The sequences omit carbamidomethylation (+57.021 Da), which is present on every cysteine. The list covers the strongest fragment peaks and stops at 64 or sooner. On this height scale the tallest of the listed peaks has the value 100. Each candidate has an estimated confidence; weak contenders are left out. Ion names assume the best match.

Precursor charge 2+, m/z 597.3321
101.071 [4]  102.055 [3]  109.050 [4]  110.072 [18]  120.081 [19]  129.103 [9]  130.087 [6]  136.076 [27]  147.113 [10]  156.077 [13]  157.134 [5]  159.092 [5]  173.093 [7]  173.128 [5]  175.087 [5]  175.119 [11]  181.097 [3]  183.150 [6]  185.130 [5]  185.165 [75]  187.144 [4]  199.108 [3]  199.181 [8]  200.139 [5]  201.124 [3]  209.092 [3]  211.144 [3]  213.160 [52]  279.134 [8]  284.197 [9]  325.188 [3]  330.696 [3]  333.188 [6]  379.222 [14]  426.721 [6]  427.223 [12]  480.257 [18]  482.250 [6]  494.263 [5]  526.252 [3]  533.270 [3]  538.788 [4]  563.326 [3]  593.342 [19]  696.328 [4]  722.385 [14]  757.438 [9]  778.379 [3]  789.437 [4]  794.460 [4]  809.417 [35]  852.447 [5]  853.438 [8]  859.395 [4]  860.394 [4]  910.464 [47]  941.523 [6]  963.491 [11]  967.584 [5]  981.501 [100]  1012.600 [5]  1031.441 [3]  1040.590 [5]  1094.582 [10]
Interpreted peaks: 175.119 -> y1, 333.188 -> y3, 480.257 -> y4, 593.342 -> y5, 722.385 -> y6, 809.417 -> y7, 910.464 -> y8, 981.501 -> y9, 1094.582 -> y10, 213.160 -> b2, 284.197 -> b3, 963.491 -> y9-H2O, 482.250 -> y9-H2O^2+, 538.788 -> y10-H2O^2+, 185.165 -> a2, 157.134 -> internal LA-CO, 173.093 -> internal AT, 185.130 -> internal LA, 102.055 -> imm. E, 120.081 -> imm. F
Suggested sequence: VLATSEIFASR (prob. 99%)
Error: +3.7 ppm
Cleavages seen: 9 of 10
Protein: E3 ubiquitin-protein ligase MYCBP2 (MYCBP2, A0A8V0X3S6)
Organism: Gallus gallus
Observed mass: 1192.650 Da

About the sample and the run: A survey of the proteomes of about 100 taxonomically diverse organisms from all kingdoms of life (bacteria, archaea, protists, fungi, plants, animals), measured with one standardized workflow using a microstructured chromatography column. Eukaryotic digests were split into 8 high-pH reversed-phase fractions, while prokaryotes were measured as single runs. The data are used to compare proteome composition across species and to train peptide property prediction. The sample: organism: Gallus gallus; fraction: high-pH fraction 7. Peptides were generated by digestion with trypsin. Spectra were recorded on Q Exactive using HCD fragmentation.